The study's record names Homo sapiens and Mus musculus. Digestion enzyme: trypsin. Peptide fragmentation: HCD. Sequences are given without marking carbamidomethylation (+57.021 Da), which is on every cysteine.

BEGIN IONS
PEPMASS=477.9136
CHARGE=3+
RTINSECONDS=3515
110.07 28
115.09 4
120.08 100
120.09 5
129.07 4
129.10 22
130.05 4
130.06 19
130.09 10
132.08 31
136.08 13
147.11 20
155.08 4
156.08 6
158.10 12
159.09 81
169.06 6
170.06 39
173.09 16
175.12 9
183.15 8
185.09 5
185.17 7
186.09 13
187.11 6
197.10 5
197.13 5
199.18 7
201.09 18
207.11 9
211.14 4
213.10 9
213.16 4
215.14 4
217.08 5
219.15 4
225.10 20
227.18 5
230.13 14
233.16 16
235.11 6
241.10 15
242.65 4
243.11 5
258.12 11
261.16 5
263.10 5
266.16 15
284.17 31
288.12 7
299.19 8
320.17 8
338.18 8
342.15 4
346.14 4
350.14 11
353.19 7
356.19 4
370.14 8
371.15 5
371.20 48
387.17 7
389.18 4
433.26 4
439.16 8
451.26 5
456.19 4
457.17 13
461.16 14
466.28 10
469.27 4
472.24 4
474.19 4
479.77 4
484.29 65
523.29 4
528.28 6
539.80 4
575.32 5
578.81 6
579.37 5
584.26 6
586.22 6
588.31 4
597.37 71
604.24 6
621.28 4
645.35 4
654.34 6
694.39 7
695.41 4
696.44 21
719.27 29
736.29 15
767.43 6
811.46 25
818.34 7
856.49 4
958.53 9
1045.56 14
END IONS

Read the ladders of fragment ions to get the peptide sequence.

The precursor at m/z 477.9136, charge 3+, has a neutral mass of 1430.719 Da.

From the C-terminus, the y series, with water plus one proton (19.018) as its origin:
y1 147.11: +128.09 = K
y2 284.17: +137.06 = H
y3 371.20: +87.03 = S
y4 484.29: +113.09 = L/I
y5 597.37: +113.08 = L/I
y6 696.44: +99.07 = V
y7 811.46: +115.02 = D
y8 958.53: +147.07 = F
y9 1045.56: +87.03 = S
MH+ exceeds the last y ion by 386.17, corresponding to a gap of unknown composition

Take a proton (1.007) as the start and read the b series from the N-terminus:
b2 258.12: +257.11 = a gap consistent with A + W, or E + Q
b3 387.17: +129.05 = E
b4 474.19: +87.02 = S
b6 736.29: +262.10 = a gap consistent with D + F, or M + M

Reading, N- to C-terminus: <257.11>ESFDVLLSHK (unresolved stretches are given as masses). I and L are not distinguished.

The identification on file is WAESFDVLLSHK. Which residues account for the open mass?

257.11 = WA (calculated 257.116)
The peptide's calculated mass is 1430.719 Da.

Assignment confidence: 99%
Identified fragments:
ion	m/z
imm(H)	110.07
imm(F)	120.08
y1-H2O	129.10
y1-NH3	130.09
y1	147.11
imm(W)	159.09
AE-CO internal	173.09
VL-CO internal	185.17
SH-CO internal	197.10
LL-CO internal	199.18
AE internal	201.09
SF-CO internal	207.11
VL internal	213.16
ES internal	217.08
SH internal	225.10
LL internal	227.18
a2	230.13
SF internal	235.11
y4++	242.65
b2	258.12
FD internal	263.10
y2-H2O	266.16
y2	284.17
AES internal	288.12
y5++	299.19
LSH-H2O internal	320.17
LSH internal	338.18
SFD internal	350.14
y3-H2O	353.19
y3	371.20
b3	387.17
LLSH internal	451.26
b4-H2O	456.19
y4-H2O	466.28
precursor-NH3+++	472.24
b4	474.19
y8++	479.77
y4	484.29
y9++	523.29
y10-H2O++	578.81
y5	597.37
y6	696.44
b6	736.29
y7	811.46
y8	958.53
y9	1045.56